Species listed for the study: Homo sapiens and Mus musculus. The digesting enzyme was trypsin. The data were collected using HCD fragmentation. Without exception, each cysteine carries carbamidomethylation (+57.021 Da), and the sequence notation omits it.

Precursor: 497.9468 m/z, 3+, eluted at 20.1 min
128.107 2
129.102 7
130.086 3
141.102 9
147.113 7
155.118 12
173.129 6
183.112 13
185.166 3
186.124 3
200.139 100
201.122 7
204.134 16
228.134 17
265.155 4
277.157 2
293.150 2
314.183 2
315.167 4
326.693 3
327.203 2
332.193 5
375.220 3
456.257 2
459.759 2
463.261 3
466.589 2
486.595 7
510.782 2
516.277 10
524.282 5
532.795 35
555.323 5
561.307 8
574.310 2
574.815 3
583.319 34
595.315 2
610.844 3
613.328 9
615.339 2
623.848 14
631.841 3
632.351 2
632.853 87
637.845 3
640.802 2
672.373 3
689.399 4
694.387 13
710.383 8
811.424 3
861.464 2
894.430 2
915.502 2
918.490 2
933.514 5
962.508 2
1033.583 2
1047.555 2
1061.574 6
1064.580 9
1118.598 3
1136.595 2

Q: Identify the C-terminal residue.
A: Lysine [K].

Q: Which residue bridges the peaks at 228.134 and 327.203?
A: The step is 99.069; valine (V) has residue mass 99.068 and matches it.

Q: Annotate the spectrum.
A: 129.102 y1-H2O, 130.086 y1-NH3, 147.113 y1, 173.129 int(VT-CO), 183.112 int(VT-H2O), 186.124 y2-H2O, 200.139 a2, 201.122 int(VT), 204.134 y2, 228.134 b2, 314.183 y3-H2O, 315.167 y3-NH3, 327.203 b3, 332.193 y3, 456.257 int(TPRT), 516.277 y5, 524.282 y10-NH3^2, 532.795 y10^2, 574.310 y11-H2O^2, 574.815 y11-H2O^2+i, 583.319 y11^2, 595.315 y6-H2O, 613.328 y6, 623.848 y12-H2O^2, 632.853 y12^2, 689.399 y13^2, 710.383 y7, 811.424 y8, 1047.555 y10-NH3, 1064.580 y10

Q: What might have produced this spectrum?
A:
#1 NIVTPRTPPPSQGK	99%